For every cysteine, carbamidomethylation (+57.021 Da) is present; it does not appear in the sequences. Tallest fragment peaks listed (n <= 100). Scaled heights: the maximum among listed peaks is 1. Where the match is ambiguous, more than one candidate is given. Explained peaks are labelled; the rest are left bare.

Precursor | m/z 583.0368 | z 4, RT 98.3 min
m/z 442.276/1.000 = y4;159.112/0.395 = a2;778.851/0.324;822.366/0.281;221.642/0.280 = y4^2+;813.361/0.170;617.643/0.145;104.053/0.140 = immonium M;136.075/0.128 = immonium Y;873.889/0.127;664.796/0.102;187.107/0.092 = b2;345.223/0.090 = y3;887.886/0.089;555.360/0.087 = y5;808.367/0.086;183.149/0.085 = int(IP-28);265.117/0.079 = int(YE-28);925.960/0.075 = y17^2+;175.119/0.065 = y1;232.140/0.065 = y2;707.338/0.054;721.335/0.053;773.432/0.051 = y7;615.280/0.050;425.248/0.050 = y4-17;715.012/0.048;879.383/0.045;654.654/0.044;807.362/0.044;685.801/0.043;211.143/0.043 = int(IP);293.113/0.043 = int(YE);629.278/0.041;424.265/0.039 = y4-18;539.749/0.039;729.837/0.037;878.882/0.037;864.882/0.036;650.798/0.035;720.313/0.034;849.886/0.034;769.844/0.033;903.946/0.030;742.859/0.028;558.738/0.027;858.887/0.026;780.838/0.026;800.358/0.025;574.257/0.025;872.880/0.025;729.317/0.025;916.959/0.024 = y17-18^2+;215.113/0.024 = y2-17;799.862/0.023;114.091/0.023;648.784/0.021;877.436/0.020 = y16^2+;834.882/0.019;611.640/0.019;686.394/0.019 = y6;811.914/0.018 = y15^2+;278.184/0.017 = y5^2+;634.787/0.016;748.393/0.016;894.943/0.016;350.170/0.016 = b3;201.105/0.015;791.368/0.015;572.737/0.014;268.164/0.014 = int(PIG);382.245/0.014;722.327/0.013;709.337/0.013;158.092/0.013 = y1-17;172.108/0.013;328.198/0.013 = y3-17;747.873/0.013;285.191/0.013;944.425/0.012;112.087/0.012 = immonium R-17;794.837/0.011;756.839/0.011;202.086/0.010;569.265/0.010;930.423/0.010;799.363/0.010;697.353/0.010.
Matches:
1. SVYEPMQTGLIAIDSMIPIGR + a calcium ion in place of two protons (+37.947 Da) (site open)	very likely

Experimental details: Sample source (organism): Marchantia polymorpha. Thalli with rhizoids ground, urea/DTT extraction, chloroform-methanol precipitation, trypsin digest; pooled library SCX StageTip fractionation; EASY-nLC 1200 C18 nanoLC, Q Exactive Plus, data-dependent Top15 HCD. Conditions of this sample: run type: fraction series; material: thallus with rhizoids; pooled conditions: Tak-1, Tak-2, Mpfer-1, Mpmri-1; extract: strong cation exchange fractionation; fraction: SCX fraction 7. Digestion was done with trypsin. Instrument = Q Exactive Plus; fragmentation = HCD.